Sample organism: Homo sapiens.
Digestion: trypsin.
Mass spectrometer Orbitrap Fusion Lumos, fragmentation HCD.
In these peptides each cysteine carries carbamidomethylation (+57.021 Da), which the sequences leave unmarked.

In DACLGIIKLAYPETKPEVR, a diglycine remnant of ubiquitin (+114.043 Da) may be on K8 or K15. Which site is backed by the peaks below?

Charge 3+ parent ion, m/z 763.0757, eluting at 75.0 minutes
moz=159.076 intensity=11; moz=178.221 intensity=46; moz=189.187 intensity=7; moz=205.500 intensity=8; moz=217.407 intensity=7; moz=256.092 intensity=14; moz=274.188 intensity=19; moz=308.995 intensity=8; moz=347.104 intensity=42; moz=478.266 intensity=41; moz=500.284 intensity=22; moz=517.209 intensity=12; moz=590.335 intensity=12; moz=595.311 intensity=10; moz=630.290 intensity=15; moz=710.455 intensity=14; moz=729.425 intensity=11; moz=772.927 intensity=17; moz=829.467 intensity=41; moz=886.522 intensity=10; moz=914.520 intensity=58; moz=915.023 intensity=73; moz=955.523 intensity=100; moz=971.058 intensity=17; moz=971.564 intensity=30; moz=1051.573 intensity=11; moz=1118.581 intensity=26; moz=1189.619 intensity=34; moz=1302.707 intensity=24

The peptide is DACLGIIK[GG]LAYPETKPEVR; the site is K8. Take y(8)²⁺ at 478.266, y(8) at 955.523 and y(10) at 1189.619: this evidence fits K8 and not K15.

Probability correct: 0.99
Explained peaks: [(159.076, "a(2)"), (274.188, "y(2)"), (347.104, "b(3)"), (478.266, "y(8)²⁺"), (500.284, "y(4)"), (517.209, "b(5)"), (595.311, "y(10)²⁺"), (630.290, "b(6)"), (729.425, "y(6)"), (772.927, "y(12)²⁺"), (829.467, "y(13)²⁺"), (914.520, "y(15)²⁺"), (915.023, "y(15)²⁺ isotope"), (955.523, "y(8)"), (971.058, "y(16)²⁺"), (971.564, "y(16)²⁺ isotope"), (1118.581, "y(9)"), (1189.619, "y(10)"), (1302.707, "y(11)")]